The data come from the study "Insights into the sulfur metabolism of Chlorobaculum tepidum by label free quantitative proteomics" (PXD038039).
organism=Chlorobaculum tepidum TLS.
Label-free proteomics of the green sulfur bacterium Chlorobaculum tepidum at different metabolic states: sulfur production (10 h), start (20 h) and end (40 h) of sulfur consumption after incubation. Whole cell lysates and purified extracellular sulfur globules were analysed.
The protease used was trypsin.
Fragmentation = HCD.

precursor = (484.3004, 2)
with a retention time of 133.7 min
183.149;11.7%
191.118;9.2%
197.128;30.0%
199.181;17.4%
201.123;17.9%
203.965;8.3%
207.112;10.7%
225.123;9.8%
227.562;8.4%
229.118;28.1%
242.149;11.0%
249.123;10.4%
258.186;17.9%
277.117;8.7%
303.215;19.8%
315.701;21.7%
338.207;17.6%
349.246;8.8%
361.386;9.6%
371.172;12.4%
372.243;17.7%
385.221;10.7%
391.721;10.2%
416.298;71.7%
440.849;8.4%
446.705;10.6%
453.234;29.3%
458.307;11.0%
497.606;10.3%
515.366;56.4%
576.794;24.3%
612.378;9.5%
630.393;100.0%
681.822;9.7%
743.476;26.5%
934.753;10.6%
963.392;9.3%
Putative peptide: (-17.03)-QLLDVLKR (near certain, 99%)
Modifications: cyclisation to pyroglutamate on the N-terminus
Mass error: +0.0 ppm
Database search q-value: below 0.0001
Species: Chlorobaculum tepidum
Peak identities: 197.128 [a2+] | 201.123 [int. LD-CO] | 207.112 [b2-H2O+] | 225.123 [b2+] | 229.118 [int. LD] | 258.186 [y4++] | 303.215 [y2+] | 315.701 [y5++] | 338.207 [b3+] | 372.243 [y6++] | 416.298 [y3+] | 453.234 [b4+] | 515.366 [y4+] | 612.378 [y5-H2O+] | 630.393 [y5+] | 743.476 [y6+]